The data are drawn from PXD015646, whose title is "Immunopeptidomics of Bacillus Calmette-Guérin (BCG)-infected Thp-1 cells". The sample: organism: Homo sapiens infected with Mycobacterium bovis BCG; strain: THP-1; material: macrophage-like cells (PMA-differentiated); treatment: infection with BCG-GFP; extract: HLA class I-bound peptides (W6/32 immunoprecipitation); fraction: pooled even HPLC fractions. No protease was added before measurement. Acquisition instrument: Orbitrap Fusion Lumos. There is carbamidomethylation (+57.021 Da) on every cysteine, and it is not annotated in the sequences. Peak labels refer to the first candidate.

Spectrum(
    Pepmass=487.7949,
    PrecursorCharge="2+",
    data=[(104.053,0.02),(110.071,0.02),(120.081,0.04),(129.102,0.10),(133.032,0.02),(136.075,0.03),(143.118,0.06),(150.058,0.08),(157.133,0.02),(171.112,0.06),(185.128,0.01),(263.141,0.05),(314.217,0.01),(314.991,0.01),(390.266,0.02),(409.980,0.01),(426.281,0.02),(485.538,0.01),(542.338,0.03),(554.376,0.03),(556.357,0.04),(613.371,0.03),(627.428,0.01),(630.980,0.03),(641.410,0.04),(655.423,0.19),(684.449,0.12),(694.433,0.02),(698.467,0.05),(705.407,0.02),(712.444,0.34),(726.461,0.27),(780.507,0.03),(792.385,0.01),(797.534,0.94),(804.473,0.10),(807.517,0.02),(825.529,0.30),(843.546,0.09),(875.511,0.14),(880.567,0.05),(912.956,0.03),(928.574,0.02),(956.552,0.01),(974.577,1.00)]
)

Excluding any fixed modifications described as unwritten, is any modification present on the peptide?
No, there is none to report.

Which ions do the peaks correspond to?
104.05: immonium M; 143.12: a2; 150.06: y1; 171.11: b2; 263.14: y2; 426.28: b4; 554.38: b5; 641.41: b6; 684.45: a7; 694.43: b7-H2O; 705.41: y6; 712.44: b7; 797.53: a8; 804.47: y7; 807.52: b8-H2O; 825.53: b8; 875.51: y8; 974.58: precursor

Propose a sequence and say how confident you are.
VAVRKSAIM
How sure: very high, 99%

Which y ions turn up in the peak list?
y1, y2, y6, y7 and y8.

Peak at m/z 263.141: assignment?
m/z 263.141 is identified as y2, representing the last 2 residues (IM), charge 1+.